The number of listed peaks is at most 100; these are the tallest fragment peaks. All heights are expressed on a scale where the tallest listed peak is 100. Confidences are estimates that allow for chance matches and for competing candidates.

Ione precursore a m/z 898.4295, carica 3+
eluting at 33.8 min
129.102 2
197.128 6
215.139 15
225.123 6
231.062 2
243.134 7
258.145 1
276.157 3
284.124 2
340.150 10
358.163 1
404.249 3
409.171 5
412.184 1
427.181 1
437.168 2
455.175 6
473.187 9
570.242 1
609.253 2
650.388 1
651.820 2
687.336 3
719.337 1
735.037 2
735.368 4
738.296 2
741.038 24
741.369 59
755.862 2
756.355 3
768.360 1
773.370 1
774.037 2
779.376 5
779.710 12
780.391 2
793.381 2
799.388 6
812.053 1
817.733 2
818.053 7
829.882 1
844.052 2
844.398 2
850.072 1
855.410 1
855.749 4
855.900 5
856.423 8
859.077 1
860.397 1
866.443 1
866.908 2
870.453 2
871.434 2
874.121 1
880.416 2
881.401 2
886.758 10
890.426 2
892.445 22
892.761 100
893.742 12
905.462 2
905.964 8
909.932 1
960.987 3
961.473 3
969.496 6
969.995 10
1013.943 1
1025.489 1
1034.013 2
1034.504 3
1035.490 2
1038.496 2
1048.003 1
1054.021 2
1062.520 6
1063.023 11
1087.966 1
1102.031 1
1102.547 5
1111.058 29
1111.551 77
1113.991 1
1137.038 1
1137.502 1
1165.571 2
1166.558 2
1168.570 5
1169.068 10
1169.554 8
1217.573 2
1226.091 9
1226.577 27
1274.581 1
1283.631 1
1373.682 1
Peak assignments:
- y2 +EK, 276.16
- y3 +K, 404.25
- y5 +FV, 650.39
- y9, 1165.57
- y10++ +H, 651.82
- y11 +A, 1373.68
- y11++, 687.34
- y12++ +H, 755.86
- y13++ +S, 799.39
- y15++ +VL, 905.46
- y16++ +Q, 969.50
- y17++ +E, 1034.01
- y18++ +G, 1062.52
- y19++ +P, 1111.06
- y20++ +D, 1168.57
- y20+++, 779.38
- y21++ +D, 1226.09
- y22+++ +L, 855.41
- b2 +EL, 243.13
- b3 +D, 358.16
- b4 +D, 473.19
- b5 +P, 570.24
- y1-H2O, 129.10
- y2-H2O, 258.15
- y16-NH3++, 960.99
- y17-NH3++, 1025.49
- y18-NH3++, 1054.02
- y19-H2O++, 1102.03
- y19-NH3++, 1102.55
- y21-NH3++, 1217.57
- b2-H2O, 225.12
- b3-H2O, 340.15
- b4-H2O, 455.18
- b6-H2O, 609.25
- b7-H2O, 738.30
- b14-NH3++, 756.36
- b18-NH3++, 1013.94
- a2, 215.14
- precursor-NH3+++, 892.76
- int. PGE, 284.12
- int. PGEQ, 412.18
- y20+++ isotope, 779.71
- y22+++ isotope, 855.75
- y16++ isotope, 970.00
- y18++ isotope, 1063.02
- y20++ isotope, 1169.07
Proposed sequence: ELDDPGEQVLSHAHEQEEFVKEK
Certainty: almost certain
Mods: none; Chemical formula: C116H177N31O43; Precursor error: +1.9 ppm; Share of listed intensity explained: 48%; Cleavages seen: 16 of 22; Neutral mass: 2692.267 Da; Residues the ladder does not order: V9-L10, E15-E18, F19-V20, E22-K23

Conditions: The sample: run type: standard. The fragments were produced by HCD. The sample consists of synthetic peptides.